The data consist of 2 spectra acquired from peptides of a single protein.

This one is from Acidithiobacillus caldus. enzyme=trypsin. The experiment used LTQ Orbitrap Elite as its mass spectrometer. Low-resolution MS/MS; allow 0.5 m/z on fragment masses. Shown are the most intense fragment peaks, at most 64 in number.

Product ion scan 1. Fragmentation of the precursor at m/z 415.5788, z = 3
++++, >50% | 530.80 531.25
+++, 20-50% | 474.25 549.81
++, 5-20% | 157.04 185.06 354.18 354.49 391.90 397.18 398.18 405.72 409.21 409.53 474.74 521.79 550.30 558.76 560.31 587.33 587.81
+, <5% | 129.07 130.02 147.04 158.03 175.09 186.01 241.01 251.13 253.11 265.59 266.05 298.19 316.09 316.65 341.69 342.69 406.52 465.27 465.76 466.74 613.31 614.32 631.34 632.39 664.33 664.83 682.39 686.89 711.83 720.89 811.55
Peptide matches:
1. ALLHQHRIEK	99%
Fragment assignments:
129.07 y1-18
147.04 y1
157.04 a2
185.06 b2
298.19 b3
354.18 y8^3
391.90 y9^3
405.72 y6^2
409.53 prec-18^3
465.27 y7-18^2
474.25 y7^2
521.79 y8-18^2
530.80 y8^2
549.81 b9^2
587.33 y9^2

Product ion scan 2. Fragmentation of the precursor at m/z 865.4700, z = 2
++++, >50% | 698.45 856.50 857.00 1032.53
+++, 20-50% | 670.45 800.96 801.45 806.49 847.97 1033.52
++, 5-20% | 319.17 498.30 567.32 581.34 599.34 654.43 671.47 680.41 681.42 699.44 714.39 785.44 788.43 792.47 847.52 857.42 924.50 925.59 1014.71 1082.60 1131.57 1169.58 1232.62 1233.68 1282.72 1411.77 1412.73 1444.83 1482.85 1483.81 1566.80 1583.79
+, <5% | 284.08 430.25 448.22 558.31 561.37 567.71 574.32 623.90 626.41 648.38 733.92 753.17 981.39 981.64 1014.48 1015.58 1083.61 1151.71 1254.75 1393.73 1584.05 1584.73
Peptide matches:
1. ERLVTVPEGTSLEATK	99%
Fragment assignments:
319.17 y3
430.25 y4-18
448.22 y4
498.30 b4
561.37 y5
581.34 b5-18
599.34 b5
648.38 y6
670.45 a6
680.41 b6-18
698.45 b6
699.44 b6 iso1
788.43 y8-18
800.96 y15^2
806.49 y8
856.50 prec-18^2
924.50 b8
925.59 b8 iso1
981.64 b9
1014.48 y10-18
1032.53 y10
1033.52 y10 iso1
1082.60 b10
1083.61 b10 iso1
1131.57 y11
1151.71 b11-18
1169.58 b11
1232.62 y12
1233.68 y12 iso1
1254.75 a12
1282.72 b12
1393.73 b13-18
1411.77 b13
1444.83 y14
1482.85 b14
1483.81 b14 iso1
1566.80 b15-17
1583.79 b15

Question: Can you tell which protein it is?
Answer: Inosine-5'-monophosphate dehydrogenase (guaB, A0A1E7YKA4).

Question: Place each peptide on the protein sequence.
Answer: ERLVTVPEGTSLEATK (155-170), ALLHQHRIEK (171-180).

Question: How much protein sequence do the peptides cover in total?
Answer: 5%, that is 26 of 488 residues.